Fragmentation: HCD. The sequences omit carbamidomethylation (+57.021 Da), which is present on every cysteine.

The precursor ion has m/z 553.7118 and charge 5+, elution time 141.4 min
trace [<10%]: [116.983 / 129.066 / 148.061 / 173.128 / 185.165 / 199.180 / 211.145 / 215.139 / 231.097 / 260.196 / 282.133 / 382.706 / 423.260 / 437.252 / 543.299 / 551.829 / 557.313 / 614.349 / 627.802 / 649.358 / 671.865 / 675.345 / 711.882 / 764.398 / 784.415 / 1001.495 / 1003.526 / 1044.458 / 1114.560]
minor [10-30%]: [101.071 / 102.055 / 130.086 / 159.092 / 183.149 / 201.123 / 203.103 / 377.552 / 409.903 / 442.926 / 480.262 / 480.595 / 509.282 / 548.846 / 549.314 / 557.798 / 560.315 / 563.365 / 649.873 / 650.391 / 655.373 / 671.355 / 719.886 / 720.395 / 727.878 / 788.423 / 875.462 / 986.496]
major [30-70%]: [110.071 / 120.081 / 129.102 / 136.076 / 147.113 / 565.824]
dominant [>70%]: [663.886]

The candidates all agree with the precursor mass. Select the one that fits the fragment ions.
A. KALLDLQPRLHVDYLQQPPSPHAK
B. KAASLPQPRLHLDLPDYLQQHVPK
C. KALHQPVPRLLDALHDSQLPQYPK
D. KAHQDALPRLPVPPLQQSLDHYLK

Result: D, KAHQDALPRLPVPPLQQSLDHYLK. Series b and y, matched ions: 1 for A, 1 for B, 2 for C and 20 for D.

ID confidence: 99%
Annotated peaks:
101.071: Q immonium
110.071: H immonium
129.102: y1-H2O
130.086: y1-NH3
136.076: Y immonium
147.113: y1
173.128: int(SL-CO)
183.149: int(LP-CO)
201.123: int(SL)
211.145: int(LP)
260.196: y2
282.133: b5-NH3^2
377.552: b10^3
382.706: b7^2
409.903: b11^3
423.260: y3
442.926: b12^3
480.262: y12^3
480.595: y12^3+i
509.282: b9^2
557.313: b10-NH3^2
560.315: y4
563.365: int(PRLPV)
565.824: b10^2
614.349: b11^2
655.373: b12-NH3^2
663.886: b12^2
671.355: y11^2
675.345: y5
719.886: y12^2
764.398: b7
788.423: y6
875.462: y7
986.496: y8-NH3
1003.526: y8
1114.560: y9-NH3